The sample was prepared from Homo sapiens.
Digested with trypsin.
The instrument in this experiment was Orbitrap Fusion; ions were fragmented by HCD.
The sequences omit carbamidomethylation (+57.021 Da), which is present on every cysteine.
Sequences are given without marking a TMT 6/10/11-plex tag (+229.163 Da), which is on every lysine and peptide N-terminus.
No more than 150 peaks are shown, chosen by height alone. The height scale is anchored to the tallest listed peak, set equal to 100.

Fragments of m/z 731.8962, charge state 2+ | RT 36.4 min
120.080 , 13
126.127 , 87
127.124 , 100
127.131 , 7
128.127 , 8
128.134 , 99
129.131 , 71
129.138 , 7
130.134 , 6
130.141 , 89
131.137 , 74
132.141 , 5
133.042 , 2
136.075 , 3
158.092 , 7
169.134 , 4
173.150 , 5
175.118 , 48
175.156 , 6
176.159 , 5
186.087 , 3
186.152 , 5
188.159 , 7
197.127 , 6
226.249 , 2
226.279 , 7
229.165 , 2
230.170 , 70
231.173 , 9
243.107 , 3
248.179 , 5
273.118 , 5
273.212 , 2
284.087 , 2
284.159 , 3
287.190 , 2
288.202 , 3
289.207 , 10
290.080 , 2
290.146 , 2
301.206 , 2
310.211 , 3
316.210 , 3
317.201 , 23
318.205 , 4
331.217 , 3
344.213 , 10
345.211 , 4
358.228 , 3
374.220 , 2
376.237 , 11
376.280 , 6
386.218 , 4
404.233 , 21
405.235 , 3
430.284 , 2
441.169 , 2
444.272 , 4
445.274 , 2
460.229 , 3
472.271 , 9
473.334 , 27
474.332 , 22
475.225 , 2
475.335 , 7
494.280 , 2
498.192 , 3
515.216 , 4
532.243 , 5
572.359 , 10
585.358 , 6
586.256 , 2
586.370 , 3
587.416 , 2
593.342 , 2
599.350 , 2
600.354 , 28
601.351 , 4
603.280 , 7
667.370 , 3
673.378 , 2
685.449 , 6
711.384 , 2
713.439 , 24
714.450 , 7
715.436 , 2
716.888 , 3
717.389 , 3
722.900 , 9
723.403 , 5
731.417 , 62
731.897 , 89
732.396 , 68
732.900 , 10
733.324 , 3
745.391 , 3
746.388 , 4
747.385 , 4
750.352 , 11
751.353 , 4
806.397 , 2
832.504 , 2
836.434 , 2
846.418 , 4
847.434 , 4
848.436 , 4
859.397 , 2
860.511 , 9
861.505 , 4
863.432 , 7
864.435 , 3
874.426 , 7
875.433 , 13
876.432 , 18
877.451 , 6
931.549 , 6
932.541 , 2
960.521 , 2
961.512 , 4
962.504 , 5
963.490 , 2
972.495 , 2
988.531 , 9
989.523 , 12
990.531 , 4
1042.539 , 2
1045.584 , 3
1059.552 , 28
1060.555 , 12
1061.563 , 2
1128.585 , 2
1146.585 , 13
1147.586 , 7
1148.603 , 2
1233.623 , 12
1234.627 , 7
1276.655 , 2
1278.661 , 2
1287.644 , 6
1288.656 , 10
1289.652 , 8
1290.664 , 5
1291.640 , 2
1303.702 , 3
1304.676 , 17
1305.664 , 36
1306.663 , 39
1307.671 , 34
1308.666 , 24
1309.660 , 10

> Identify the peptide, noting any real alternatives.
{"SSPVIFAGGQDR": "secure, 99%"}

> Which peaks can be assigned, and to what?
175.118 [y1] | 290.146 [y2] | 475.225 [y4] | 532.243 [y5] | 603.280 [y6] | 750.352 [y7] | 863.432 [y8] | 962.504 [y9] | 1059.552 [y10] | 1146.585 [y11] | 317.201 [b1] | 404.233 [b2] | 600.354 [b4] | 713.439 [b5] | 860.511 [b6] | 931.549 [b7] | 1045.584 [b9] | 1288.656 [b11] | 158.092 [y1-17] | 273.118 [y2-17] | 515.216 [y5-17] | 586.256 [y6-17] | 846.418 [y8-17] | 1042.539 [y10-17] | 1128.585 [y11-18] | 386.218 [b2-18] | 289.207 [a1] | 376.237 [a2] | 572.359 [a4] | 731.897 [precursor^2] | 169.134 [int. PV-28] | 186.087 [int. GQ] | 197.127 [int. PV] | 243.107 [int. GGQ] | 284.159 [int. SPV] | 310.211 [int. PVI] | 120.080 [imm(F)] | 230.170 [tag ion] | 126.127 [reporter] | 127.124 [reporter] | 127.131 [reporter] | 128.127 [reporter] | 128.134 [reporter] | 129.131 [reporter] | 129.138 [reporter] | 130.134 [reporter] | 130.141 [reporter] | 131.137 [reporter] | 132.141 [reporter iso1] | 231.173 [tag ion iso1] | 318.205 [b1 iso1] | 405.235 [b2 iso1] | 732.396 [precursor^2 iso1] | 732.900 [precursor^2 iso2] | 751.353 [y7 iso1] | 864.435 [y8 iso1] | 1060.555 [y10 iso1] | 1061.563 [y10 iso2] | 1147.586 [y11 iso1] | 1289.652 [b11 iso1] | 1290.664 [b11 iso2]

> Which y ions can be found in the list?
y1, y2, y4, y5, y6, y7, y8, y9, y10 and y11.